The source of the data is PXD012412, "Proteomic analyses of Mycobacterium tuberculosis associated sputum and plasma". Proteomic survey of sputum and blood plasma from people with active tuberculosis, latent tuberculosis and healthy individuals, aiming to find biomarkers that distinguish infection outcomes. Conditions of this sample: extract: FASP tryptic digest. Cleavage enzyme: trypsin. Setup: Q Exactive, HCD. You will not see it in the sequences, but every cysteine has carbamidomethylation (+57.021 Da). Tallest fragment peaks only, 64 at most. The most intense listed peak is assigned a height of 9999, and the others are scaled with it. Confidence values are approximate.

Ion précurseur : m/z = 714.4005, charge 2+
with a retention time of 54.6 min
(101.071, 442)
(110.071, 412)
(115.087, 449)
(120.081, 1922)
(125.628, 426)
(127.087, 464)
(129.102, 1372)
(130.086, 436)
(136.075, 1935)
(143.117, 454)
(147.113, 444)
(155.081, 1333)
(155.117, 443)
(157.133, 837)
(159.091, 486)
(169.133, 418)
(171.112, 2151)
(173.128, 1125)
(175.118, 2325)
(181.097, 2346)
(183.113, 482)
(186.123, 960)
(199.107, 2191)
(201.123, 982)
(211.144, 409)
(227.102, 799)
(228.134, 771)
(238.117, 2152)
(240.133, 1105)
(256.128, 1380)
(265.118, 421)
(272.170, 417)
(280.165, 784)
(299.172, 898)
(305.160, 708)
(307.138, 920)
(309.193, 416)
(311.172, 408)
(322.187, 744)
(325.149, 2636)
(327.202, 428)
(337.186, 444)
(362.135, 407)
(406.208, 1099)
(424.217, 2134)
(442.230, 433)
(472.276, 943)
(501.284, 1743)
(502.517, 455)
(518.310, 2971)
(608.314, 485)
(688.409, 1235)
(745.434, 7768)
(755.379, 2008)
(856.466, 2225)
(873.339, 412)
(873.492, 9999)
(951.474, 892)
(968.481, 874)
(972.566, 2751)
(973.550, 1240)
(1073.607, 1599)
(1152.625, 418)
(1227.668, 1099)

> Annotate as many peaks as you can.
- 175.118: y1
- 322.187: y2
- 518.310: y4
- 688.409: y6
- 745.434: y7
- 873.492: y8
- 972.566: y9
- 1073.607: y10
- 1227.668: y12
- 201.123: b2
- 305.160: y2-NH3
- 501.284: y4-NH3
- 856.466: y8-NH3
- 183.113: b2-H2O
- 240.133: b3-H2O
- 337.186: b4-H2O
- 173.128: a2
- 127.087: int GP-CO
- 143.117: int GL-CO
- 155.081: int GP
- 171.112: int GL
- 181.097: int PT-H2O
- 199.107: int PT
- 211.144: int LP
- 228.134: int VQ
- 238.117: int GPT-H2O
- 256.128: int GPT
- 101.071: imm(Q)
- 120.081: imm(F)

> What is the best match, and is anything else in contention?
ISGPTVQGGLPVFR
Probability: 0.99
Could also be: none

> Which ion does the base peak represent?
m/z 873.492 is y8: the last 8 residues (QGGLPVFR), charge 1+.

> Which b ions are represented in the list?
b2.

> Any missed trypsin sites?
No, none.